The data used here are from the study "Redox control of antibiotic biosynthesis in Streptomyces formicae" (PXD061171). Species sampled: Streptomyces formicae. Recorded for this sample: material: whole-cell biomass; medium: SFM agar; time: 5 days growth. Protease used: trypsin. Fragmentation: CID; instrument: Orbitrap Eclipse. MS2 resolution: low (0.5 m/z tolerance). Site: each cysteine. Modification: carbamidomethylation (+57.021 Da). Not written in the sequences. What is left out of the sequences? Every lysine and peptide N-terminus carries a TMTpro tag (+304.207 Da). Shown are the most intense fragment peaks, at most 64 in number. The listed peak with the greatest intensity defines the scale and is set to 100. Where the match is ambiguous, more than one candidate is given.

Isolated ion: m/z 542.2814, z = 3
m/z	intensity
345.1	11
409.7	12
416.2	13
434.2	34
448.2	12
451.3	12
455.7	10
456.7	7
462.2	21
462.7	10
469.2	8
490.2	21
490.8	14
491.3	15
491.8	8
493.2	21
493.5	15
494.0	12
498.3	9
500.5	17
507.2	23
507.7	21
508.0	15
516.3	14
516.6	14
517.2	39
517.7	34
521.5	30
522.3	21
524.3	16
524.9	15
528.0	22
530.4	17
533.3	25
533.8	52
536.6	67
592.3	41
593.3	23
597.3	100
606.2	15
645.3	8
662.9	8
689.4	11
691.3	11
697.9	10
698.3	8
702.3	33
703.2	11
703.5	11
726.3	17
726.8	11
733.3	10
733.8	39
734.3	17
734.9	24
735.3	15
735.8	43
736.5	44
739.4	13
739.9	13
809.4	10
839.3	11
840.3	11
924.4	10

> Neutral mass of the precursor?
Multiplying (m/z − 1.00728) by 3 gives a neutral mass of 1623.822 Da.

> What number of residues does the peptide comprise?
The peptide has 11 residues.

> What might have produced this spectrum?
1. WTPPHGFEHGR 0.99

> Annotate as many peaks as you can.
498.3 y4
645.3 y5 +F
702.3 y6 +G
839.3 y7 +H
469.2 y8 2+ +P
517.2 y9 2+ +P
592.3 b2 +WT
689.4 b3 +P
462.2 b5 2+ +PH
490.8 b6 2+ +G
536.6 p-H2O 3+
703.2 y6 M+1